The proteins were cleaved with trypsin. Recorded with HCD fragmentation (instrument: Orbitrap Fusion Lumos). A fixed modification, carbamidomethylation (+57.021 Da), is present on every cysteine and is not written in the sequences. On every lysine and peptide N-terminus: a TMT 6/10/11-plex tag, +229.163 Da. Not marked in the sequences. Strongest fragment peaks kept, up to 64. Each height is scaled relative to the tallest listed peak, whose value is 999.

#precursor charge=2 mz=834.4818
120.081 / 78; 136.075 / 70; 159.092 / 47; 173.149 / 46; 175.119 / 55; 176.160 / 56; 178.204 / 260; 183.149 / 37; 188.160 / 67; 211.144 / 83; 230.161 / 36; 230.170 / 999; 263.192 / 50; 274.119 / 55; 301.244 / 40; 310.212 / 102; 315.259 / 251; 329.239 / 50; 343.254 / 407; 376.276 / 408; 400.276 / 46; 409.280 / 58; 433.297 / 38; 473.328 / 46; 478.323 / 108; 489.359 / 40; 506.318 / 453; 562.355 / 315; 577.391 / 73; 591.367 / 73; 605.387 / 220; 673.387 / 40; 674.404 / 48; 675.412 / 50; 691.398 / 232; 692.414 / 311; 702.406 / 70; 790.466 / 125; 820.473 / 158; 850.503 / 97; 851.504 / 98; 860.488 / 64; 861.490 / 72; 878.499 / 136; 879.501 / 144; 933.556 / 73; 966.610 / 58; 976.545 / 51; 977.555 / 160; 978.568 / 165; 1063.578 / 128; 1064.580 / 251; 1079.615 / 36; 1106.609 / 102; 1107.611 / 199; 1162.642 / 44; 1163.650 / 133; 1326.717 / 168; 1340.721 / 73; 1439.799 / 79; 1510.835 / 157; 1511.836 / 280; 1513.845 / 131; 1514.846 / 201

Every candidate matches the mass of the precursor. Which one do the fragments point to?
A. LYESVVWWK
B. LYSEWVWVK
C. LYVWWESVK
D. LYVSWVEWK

The answer is LYVSWVEWK, option D. Per candidate, the matched b and y ions number 6 for A, 4 for B, 8 for C and 13 for D.

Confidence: 99%
Peaks accounted for: 136.075 (imm Y); 159.092 (imm W); 230.170 (whole tag); 274.119 (int(SW)); 315.259 (a1); 343.254 (b1); 376.276 (y1); 478.323 (a2); 506.318 (b2); 562.355 (y2); 577.391 (a3); 605.387 (b3); 673.387 (y3-H2O); 674.404 (b4-H2O); 691.398 (y3); 692.414 (b4); 790.466 (y4); 850.503 (a5); 851.504 (a5 iso1); 860.488 (b5-H2O); 878.499 (b5); 879.501 (b5 iso1); 976.545 (y5); 1063.578 (y6); 1106.609 (b7); 1162.642 (y7)